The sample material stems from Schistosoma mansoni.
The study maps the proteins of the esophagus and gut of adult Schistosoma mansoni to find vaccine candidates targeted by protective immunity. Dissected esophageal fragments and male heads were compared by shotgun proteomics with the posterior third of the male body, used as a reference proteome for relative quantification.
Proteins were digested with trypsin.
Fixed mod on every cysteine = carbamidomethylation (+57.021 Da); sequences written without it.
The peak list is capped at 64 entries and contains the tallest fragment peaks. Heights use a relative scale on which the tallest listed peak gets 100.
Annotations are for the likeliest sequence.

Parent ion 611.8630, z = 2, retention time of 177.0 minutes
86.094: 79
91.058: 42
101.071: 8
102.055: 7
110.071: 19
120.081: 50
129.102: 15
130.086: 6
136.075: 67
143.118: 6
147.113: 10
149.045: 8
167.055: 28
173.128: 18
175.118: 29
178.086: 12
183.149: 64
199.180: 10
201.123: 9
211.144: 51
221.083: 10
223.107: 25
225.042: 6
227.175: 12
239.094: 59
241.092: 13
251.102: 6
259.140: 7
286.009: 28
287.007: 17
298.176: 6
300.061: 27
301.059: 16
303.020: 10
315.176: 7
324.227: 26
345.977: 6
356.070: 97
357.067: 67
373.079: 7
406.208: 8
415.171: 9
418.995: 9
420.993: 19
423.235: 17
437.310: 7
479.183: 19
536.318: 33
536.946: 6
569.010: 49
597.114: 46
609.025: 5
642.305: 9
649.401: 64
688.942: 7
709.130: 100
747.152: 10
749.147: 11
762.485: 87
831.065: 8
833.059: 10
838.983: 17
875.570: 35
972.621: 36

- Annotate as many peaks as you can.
  120.081: Imm-F; 136.075: Imm-Y; 175.118: y1; 223.107: a2; 251.102: b2; 259.140: y2-NH3; 298.176: int. SPL; 324.227: int. PLL; 406.208: y3-NH3; 423.235: y3; 437.310: int. PLLL; 536.318: y4; 649.401: y5; 762.485: y6; 875.570: y7; 972.621: y8

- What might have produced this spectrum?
  YSPLLLLFTR (0.99)